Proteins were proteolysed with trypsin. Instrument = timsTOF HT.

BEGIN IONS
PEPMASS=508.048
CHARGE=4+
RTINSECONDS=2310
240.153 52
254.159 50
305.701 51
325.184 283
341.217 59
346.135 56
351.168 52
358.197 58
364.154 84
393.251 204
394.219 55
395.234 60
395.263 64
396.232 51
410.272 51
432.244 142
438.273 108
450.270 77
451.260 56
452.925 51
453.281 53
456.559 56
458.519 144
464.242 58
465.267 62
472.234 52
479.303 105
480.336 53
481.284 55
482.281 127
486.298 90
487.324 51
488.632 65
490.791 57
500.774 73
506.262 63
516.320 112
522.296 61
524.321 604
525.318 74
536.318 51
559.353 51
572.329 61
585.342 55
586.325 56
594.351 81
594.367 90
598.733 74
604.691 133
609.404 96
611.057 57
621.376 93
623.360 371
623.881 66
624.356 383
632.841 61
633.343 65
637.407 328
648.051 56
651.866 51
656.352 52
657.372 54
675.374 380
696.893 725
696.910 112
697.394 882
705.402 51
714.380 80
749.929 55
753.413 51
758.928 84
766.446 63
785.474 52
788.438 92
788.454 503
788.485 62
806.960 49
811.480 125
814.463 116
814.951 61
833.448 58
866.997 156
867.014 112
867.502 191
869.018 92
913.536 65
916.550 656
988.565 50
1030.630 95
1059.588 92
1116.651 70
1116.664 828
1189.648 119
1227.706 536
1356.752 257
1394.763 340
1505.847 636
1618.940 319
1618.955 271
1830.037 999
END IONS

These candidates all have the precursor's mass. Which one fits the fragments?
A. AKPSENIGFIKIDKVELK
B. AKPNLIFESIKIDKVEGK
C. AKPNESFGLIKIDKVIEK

Option B.

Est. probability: 0.99
Assigned peaks: 432.244 -> y4, 675.374 -> y6, 788.454 -> y7, 916.550 -> y8, 1116.664 -> y10, 623.360 -> y11^2, 696.893 -> y12^2, 1505.847 -> y13, 1618.940 -> y14, 866.997 -> y15^2, 1830.037 -> y16, 524.321 -> b5, 637.407 -> b6, 500.774 -> b9^2, 621.376 -> b11^2, 913.536 -> b16^2, 450.270 -> y8-17^2, 1227.706 -> y11-18, 341.217 -> NLI internal, 364.154 -> FES internal, 438.273 -> PNLI internal, 453.281 -> KPNL internal, 585.342 -> PNLIF internal, 714.380 -> PNLIFE internal, 697.394 -> y12^2+i, 867.502 -> y15^2+i